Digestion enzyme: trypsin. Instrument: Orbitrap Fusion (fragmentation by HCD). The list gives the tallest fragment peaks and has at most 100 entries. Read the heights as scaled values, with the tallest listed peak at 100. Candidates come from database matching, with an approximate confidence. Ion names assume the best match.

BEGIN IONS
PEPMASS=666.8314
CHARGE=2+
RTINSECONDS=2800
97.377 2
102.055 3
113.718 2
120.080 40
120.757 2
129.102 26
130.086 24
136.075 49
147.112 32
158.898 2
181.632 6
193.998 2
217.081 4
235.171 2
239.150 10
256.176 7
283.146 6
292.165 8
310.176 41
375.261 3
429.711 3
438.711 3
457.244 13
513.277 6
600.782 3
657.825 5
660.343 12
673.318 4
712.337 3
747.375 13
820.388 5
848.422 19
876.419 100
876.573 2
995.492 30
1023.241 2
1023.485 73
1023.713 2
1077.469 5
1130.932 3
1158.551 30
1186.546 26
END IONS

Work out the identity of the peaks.
102.06	imm(E)
120.08	imm(F)
129.10	y1-H2O
130.09	y1-NH3
136.08	imm(Y)
147.11	y1
217.08	internal SE
239.15	b2-NH3
256.18	b2
292.17	y2-H2O
310.18	y2
429.71	b7-H2O++
438.71	b7++
457.24	y3
513.28	b4
657.83	parent-H2O++
660.34	b5
673.32	y5
747.38	b6
820.39	y6
848.42	a7
876.42	b7
995.49	a8
1023.49	b8
1158.55	a9
1186.55	b9

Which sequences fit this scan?
* VRQEFSEFYK: 99%